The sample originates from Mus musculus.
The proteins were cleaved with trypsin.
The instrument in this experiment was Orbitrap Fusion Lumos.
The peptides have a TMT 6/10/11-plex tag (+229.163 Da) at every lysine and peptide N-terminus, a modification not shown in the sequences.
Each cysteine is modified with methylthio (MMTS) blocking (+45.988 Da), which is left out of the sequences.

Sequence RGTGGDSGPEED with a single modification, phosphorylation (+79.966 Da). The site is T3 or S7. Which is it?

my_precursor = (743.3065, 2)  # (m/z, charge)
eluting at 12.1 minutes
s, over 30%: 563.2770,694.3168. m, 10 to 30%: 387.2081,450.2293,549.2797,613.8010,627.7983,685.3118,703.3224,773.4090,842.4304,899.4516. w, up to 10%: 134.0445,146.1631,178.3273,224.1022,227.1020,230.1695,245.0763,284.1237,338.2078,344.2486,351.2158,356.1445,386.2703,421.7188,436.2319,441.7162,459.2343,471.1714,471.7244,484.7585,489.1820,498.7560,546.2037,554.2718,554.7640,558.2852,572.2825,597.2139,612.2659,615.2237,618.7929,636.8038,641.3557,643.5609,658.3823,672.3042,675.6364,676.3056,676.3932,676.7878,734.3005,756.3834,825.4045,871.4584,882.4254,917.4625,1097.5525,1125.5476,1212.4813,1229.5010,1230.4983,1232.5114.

The residue carrying it is S7: RGTGGDS[Phospho]GPEED. A modification at S7 accounts for b6^2+ at 387.2081, b5 at 658.3823 and b6 at 773.4090, whereas one at T3 does not.

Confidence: very strong, 99%
Peak identities: 134.0445: y1, 489.1820: y4, 546.2037: y5, 386.2703: b1, 658.3823: b5, 773.4090: b6, 387.2081: b6^2+, 612.2659: b10^2+, 676.7878: b11^2+, 245.0763: y2-H2O, 471.1714: y4-H2O, 615.2237: y6-H3PO4, 641.3557: b5-NH3, 756.3834: b6-NH3, 842.4304: b7-H3PO4, 421.7188: b7-H3PO4^2+, 899.4516: b8-H3PO4, 450.2293: b8-H3PO4^2+, 498.7560: b9-H3PO4^2+, 1125.5476: b10-H3PO4, 563.2770: b10-H3PO4^2+, 627.7983: b11-H3PO4^2+, 694.3168: parent-H3PO4^2+, 734.3005: parent-H2O^2+, 227.1020: internal PE, 284.1237: internal GPE, 356.1445: internal PEE, 230.1695: whole tag